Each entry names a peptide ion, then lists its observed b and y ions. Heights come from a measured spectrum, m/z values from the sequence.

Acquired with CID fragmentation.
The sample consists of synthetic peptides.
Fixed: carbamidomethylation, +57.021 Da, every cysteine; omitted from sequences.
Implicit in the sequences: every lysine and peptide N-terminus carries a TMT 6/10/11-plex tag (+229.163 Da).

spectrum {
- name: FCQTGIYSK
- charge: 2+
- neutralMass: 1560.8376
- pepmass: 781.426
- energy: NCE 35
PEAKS
1186.5764;26 b8
1185.6135;74 y8
1099.5444;48 b7
1025.5829;26 y7
936.4811;74 b6
897.5243;67 y6
823.3970;61 b5
796.4766;59 y5
766.3755;36 b4
739.4551;21 y4
665.3278;45 b3
626.3711;100 y3
537.2693;29 b2
463.3078;48 y2
377.2386;34 b1
376.2757;31 y1
}

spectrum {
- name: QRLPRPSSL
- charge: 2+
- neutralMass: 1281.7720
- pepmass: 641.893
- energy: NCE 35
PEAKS
880.5678;11 b5
769.4567;29 y7
656.3726;25 y6
627.4139;14 b3
576.3459;100 b8^2
532.8300;4 b7^2
514.3299;18 b2
440.7876;46 b5^2
403.2187;11 y4
358.2288;7 b1
}

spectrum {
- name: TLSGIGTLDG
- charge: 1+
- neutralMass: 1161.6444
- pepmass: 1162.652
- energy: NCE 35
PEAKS
1087.6196;100 b9
972.5927;18 b8
859.5087;21 b7
832.4411;1 y9
758.4610;11 b6
701.4395;22 b5
588.3555;14 b4
531.3340;10 b3
444.3019;5 b2
331.2179;1 b1
}

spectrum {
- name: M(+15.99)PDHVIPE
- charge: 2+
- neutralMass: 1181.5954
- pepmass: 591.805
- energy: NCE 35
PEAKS
938.4967;100 b6
825.4127;10 b5
726.3442;3 b4
518.2784;3 b7^2
469.7520;39 b6^2
413.2100;25 b5^2
403.7058;1 y7^2
363.6758;5 b4^2
358.1973;6 y3
245.1132;47 y2
}

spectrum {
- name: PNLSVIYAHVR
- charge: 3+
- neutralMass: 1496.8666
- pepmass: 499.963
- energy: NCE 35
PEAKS
1087.6349;3 b8
857.4992;6 y7
853.5345;28 b6
758.4308;37 y6
740.4504;80 b5
662.3848;7 b10^2
645.3467;100 y5
641.3820;23 b4
612.8505;7 b9^2
586.3328;52 y10^2
554.3500;15 b3
482.2834;77 y4
472.7693;17 y8^2
441.2659;8 b2
429.2532;11 y7^2
411.2463;32 y3
379.7190;35 y6^2
327.2230;3 b1
323.1770;25 y5^2
274.1874;7 y2
241.6453;6 y4^2
206.1268;6 y3^2
175.1190;6 y1
}

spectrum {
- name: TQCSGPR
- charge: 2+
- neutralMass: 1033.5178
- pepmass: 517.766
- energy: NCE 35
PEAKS
860.4134;17 b6
763.3606;100 b5
706.3391;56 b4
704.3145;42 y6
619.3071;33 b3
576.2559;15 y5
459.2765;25 b2
416.2252;16 y4
331.2179;19 b1
329.1932;15 y3
272.1717;10 y2
175.1190;22 y1
}

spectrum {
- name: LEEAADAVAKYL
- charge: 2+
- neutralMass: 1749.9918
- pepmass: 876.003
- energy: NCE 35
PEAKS
1619.9045;1 b11
1408.7521;19 y11
1279.7096;17 y10
1150.6670;28 y9
1099.5833;16 b9
1079.6299;23 y8
1028.5461;31 b8
1008.5927;20 y7
929.4777;29 b7
893.5658;66 y6
858.4406;83 b6
822.5287;16 y5
810.4559;65 b11^2
743.4137;23 b5
728.9242;100 b10^2
723.4603;37 y4
704.8797;4 y11^2
672.3766;26 b4
652.4232;58 y3
640.3584;2 y10^2
601.3395;32 b3
575.8371;1 y9^2
540.3185;3 y8^2
504.8000;2 y7^2
472.2969;22 b2
343.2543;10 b1
}

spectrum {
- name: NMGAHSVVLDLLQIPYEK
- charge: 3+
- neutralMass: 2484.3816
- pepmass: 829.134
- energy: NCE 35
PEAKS
1253.6510;1 b10
1138.6240;2 b9
1119.6611;4 y7
1071.5951;2 y17^2
1055.5638;5 b17^2
1025.5399;3 b8
1006.5771;9 y6
991.0425;3 b16^2
926.4716;2 b7
909.5109;2 b15^2
878.5185;17 y5
860.9845;100 b14^2
804.4425;96 b13^2
780.4659;3 y11^2
765.4344;86 y4
740.3711;42 b5
730.9318;3 y10^2
683.8712;28 b11^2
674.3897;1 y9^2
668.3817;2 y3
627.3291;23 b10^2
616.8762;3 y8^2
603.3122;3 b4
569.8157;3 b9^2
513.2736;2 b8^2
505.3183;2 y2
414.2052;1 b6^2
383.2209;1 y4^2
376.2757;5 y1
}

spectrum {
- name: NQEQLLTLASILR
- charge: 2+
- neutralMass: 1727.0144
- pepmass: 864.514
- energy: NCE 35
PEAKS
1553.9100;26 b12
1440.8259;2 b11
1384.8158;39 y12
1327.7419;10 b10
1256.7573;41 y11
1240.7098;28 b9
1169.6727;14 b8
1127.7147;66 y10
1056.5887;33 b7
999.6561;33 y9
955.5410;63 b6
886.5720;43 y8
842.4570;100 b5
773.4880;52 y7
729.3729;73 b4
692.9116;1 y12^2
672.4403;23 y6
601.3143;50 b3
559.3562;24 y5
488.3191;17 y4
472.2717;28 b2
401.2871;4 y3
344.2131;20 b1
288.2030;3 y2
}